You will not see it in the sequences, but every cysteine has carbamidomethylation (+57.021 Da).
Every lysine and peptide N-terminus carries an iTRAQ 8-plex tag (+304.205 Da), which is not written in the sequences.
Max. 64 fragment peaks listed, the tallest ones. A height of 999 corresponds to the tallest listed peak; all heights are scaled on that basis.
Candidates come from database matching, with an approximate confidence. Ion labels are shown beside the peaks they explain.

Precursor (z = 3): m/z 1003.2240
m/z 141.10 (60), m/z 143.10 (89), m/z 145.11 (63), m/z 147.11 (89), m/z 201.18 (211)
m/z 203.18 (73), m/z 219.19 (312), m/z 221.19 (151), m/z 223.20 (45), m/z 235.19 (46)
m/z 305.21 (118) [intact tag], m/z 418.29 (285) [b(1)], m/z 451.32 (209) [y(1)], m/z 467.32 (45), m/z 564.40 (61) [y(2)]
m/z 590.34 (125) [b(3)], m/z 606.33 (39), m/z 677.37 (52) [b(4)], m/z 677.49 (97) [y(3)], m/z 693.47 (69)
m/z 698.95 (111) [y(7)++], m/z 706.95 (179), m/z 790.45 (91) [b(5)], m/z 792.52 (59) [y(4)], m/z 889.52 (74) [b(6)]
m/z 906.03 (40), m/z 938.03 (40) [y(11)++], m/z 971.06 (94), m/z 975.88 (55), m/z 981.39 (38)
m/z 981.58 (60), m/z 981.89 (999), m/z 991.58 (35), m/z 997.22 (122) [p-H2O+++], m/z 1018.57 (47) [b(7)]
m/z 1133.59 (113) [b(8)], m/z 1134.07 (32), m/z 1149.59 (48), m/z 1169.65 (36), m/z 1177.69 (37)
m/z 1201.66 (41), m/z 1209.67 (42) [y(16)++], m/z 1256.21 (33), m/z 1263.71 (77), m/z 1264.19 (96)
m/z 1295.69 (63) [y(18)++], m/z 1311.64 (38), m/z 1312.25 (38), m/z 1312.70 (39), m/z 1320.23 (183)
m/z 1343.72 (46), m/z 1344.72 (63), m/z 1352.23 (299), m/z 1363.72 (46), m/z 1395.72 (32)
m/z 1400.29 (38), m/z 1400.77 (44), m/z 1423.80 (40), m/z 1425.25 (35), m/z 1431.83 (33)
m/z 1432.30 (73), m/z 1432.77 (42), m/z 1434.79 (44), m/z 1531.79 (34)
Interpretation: IGDSLVEDSM(diox)IDTAKDLLK - high
PTMs: dioxidation on M10; Elemental formula: C109[13C]21H223N30[15N]3O44S; Matched intensity: 28%; Bond coverage: 12 of 18; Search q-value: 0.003; Organism: Phaeodactylum tricornutum; Precursor neutral mass: 3006.650 Da; Stretches of unproven order: G2-D3, S9-D12, T13-K15

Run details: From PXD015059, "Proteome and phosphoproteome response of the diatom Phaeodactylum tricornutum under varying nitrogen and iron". Sample from Phaeodactylum tricornutum. The sample was digested using trypsin. Tandem mass spectra were obtained on LTQ Orbitrap Velos.